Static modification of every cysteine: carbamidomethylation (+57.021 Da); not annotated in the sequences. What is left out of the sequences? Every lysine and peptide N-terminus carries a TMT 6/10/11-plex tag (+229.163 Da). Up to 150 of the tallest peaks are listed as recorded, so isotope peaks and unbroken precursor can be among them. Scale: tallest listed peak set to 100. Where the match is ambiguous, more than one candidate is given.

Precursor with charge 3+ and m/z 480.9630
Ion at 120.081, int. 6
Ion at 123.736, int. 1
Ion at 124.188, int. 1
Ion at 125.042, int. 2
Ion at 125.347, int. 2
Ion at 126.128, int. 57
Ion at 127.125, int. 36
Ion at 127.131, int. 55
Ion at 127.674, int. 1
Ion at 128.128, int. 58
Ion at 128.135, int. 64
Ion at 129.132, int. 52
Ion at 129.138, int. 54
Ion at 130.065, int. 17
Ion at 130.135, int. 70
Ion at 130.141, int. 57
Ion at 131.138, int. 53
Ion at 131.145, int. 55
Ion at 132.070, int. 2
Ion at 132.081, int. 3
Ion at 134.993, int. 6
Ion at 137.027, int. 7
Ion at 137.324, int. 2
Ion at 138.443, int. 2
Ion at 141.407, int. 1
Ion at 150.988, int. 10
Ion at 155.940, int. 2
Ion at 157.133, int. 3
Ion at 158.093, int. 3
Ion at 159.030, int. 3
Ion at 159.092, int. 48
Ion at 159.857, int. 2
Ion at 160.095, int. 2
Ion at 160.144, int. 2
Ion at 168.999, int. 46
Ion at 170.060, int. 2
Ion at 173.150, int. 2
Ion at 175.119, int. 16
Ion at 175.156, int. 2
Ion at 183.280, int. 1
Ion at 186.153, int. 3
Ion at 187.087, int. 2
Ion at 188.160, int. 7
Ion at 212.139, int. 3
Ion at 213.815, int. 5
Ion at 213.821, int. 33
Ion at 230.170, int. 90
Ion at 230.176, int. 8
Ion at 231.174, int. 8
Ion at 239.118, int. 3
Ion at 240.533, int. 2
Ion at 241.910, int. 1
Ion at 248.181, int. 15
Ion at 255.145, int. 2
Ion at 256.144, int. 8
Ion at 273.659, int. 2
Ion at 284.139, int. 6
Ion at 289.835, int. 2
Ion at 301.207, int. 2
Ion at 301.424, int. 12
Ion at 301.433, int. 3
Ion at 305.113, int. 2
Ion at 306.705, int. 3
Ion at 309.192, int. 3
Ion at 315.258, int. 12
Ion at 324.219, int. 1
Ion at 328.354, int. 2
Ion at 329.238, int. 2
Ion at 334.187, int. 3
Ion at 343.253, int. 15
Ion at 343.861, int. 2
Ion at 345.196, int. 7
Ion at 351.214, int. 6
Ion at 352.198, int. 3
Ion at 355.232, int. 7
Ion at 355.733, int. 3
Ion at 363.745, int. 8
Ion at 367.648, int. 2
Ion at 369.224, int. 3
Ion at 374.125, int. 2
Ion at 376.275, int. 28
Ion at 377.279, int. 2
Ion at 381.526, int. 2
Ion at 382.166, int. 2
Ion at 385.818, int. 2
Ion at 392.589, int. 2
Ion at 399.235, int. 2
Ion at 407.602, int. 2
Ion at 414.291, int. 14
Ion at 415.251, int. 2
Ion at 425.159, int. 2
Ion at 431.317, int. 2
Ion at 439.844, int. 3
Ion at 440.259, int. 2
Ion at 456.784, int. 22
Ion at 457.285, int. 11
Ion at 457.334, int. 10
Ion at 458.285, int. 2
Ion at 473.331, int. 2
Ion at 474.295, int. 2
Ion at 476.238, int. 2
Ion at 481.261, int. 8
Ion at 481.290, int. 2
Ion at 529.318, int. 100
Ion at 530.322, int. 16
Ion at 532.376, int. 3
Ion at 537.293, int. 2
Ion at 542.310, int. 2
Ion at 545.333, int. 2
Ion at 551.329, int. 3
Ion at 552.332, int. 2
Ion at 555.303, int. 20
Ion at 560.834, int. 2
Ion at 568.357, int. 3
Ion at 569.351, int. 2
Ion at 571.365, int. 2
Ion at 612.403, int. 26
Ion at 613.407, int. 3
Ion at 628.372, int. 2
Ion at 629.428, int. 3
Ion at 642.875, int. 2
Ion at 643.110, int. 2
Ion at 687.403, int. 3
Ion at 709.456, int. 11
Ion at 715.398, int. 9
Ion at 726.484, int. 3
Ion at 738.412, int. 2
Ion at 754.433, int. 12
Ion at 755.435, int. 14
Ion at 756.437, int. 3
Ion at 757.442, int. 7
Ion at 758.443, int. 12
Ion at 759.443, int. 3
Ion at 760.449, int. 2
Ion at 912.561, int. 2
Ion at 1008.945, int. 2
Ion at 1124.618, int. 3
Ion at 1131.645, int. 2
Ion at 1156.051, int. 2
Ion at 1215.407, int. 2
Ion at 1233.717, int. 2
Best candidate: IADWPPRK (99%)
Precursor error: +1.2 ppm | Explained intensity: 70% | Backbone bonds with an ion: 7 of 7 | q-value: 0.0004 | Source protein: Signal-induced proliferation-associated 1-like protein 1 (Sipa1l1, Q8C0T5) | Organism: Mus musculus
Annotation:
mz,ion
529.318,b3
230.170,tag ion
130.135,tag reporter
128.135,tag reporter
128.128,tag reporter
126.128,tag reporter
130.141,tag reporter
131.145,tag reporter
127.131,tag reporter
129.138,tag reporter
131.138,tag reporter
129.132,tag reporter
159.092,imm(W)
127.125,tag reporter
376.275,y1
612.403,y3-NH3
456.784,y5++
530.322,b3 isotope
343.253,b1
414.291,b2
315.258,a1
709.456,y4-NH3
457.285,y5++ isotope
715.398,b4
231.174,tag ion isotope
363.745,y4++
355.232,y4-NH3++
351.214,internal PPR
687.403,a4
613.407,y3-NH3 isotope
306.705,y3-NH3++
355.733,y4-NH3++ isotope
629.428,y3
726.484,y4
532.376,y2
912.561,y5
537.293,internal WPPR
160.095,imm(W) isotope
377.279,y1 isotope

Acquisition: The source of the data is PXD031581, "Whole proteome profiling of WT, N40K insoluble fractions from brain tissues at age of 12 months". The sample was sourced from Mus musculus. Sample conditions: run type: fraction series; material: hippocampus; time: 12 months of age; extract: RIPA-insoluble fraction (8 M urea, 2% SDS); tmt mix: wild type and N40K transgenic; fraction: 28. Cleaved with trypsin. Run on Q Exactive HF, fragmented with HCD.